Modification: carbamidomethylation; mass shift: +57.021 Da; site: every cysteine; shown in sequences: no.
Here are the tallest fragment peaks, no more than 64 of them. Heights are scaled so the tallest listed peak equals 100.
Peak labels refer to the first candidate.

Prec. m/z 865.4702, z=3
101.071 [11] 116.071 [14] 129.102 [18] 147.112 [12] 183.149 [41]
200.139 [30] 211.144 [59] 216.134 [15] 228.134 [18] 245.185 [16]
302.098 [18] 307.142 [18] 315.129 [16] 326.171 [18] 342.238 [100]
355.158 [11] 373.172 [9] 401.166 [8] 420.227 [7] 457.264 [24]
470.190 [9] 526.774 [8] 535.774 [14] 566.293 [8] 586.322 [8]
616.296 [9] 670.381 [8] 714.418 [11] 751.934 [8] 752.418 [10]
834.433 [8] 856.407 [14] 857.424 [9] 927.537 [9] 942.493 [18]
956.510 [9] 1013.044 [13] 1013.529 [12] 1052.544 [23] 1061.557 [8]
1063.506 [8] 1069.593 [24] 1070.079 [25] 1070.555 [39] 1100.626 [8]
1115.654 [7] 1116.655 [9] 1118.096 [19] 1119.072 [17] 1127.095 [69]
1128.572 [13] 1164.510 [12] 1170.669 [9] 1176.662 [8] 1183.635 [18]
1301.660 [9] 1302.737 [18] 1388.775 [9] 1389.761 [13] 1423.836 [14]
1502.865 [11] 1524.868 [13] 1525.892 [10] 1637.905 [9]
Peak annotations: 245.185 (y2 +LL) | 342.238 (y3 +P) | 457.264 (y4 +D) | 927.537 (y8) | 1170.669 (y10 +DK) | 714.418 (y13 2+ +GTV) | 1524.868 (y14 +P) | 302.098 (b3 +EGD) | 401.166 (b4 +V) | 616.296 (b6 +SK) | 942.493 (b9 +PTK) | 1070.555 (b10 +Q) | 535.774 (b10 2+) | 834.433 (b16 2+) | 956.510 (b18 2+ +PF) | 1013.044 (b19 2+ +L) | 1069.593 (b20 2+ +L) | 1127.095 (b21 2+ +D) | 470.190 (b5-H2O) | 1052.544 (b10-H2O) | 526.774 (b10-H2O 2+) | 1118.096 (b21-H2O 2+) | 373.172 (a4) | 183.149 (PL-CO internal) | 211.144 (PL internal) | 216.134 (SK internal) | 326.171 (LDP internal) | 586.322 (PFLLD internal) | 101.071 (Imm-Q)
Candidates:
1) EGDVSKPTKQPGTVDKPFLLDPLL (99%)
PTMs: none; Theoretical neutral mass: 2593.4003 Da; Matched intensity: 59%; Bonds covered: 13 of 23; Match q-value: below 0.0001; Neutral mass: 2593.389 Da; Order taken from the database: E1-D3, S5-K6, P7-K9, G12-V14, D15-K16, P17-F18

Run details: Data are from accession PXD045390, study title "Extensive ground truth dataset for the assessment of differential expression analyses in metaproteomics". Protease: trypsin. Fragmentation by HCD; spectra measured on Orbitrap Exploris 480.